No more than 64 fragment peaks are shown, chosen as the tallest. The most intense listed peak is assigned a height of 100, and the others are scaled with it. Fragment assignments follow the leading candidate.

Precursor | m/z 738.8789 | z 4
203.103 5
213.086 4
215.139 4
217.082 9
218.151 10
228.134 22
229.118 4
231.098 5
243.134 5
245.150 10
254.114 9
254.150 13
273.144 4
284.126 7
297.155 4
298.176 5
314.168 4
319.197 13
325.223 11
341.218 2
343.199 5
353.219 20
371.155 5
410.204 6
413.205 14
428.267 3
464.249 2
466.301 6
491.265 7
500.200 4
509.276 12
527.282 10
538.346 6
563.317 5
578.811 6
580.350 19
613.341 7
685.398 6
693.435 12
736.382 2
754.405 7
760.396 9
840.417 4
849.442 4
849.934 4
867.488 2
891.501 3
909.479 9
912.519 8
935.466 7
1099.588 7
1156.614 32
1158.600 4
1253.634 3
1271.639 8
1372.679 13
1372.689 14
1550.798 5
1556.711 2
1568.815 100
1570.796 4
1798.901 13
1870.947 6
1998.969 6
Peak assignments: 218.151 = y2+ +AK, 319.197 = y3+ +T, 613.341 = y5+ +FF, 760.396 = y6+ +F, 1099.588 = y9+ +PNK, 1156.614 = y10+ +G, 578.811 = y10++, 1271.639 = y11+ +D, 1372.689 = y12+ +T, 736.382 = y13++ +V, 491.265 = y13+++, 1568.815 = y14+ +P, 849.442 = y15++ +E, 1798.901 = y16+ +T, 935.466 = y17++ +A, 1998.969 = y18+ +E, 527.282 = b6+, 754.405 = b8+ +IN, 867.488 = b9+ +L, 1253.634 = y11-H2O+, 1550.798 = y14-H2O+, 840.417 = y15-H2O++, 254.114 = b3-H2O+, 410.204 = b5-H2O+, 509.276 = b6-H2O+, 203.103 = internal TE-CO, 213.086 = internal TE-H2O, 217.082 = internal SE, 228.134 = internal IN, 231.098 = internal TE, 254.150 = internal PVG, 298.176 = internal PVT, 341.218 = internal INL, 353.219 = internal PVGV, 371.155 = internal TDGP, 413.205 = internal PVTD, 466.301 = internal PVGVI
ID: SSPVGVINLSEATEPVTDGPNKFFFTAK [very high]
PTMs: none
Calculated monoisotopic mass: 2951.4917 Da
Matched intensity: 71%
Bond coverage: 17 of 27
Precursor neutral mass: 2951.486 Da
Stretches of unproven order: S1-V6, I7-N8, P20-K22, A27-K28

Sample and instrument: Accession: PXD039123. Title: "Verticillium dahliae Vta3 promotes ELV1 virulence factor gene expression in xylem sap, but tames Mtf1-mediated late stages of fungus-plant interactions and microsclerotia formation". organism=Verticillium dahliae JR2. The sample: strain: JR2; material: mycelium; medium: potato dextrose medium; time: 5 days growth; extract: GFP-Trap pull-down eluate. enzyme=trypsin. Which instrument? Q Exactive HF. Processing: isotope clusters collapsed and converted to charge 1; other peaks left as measured.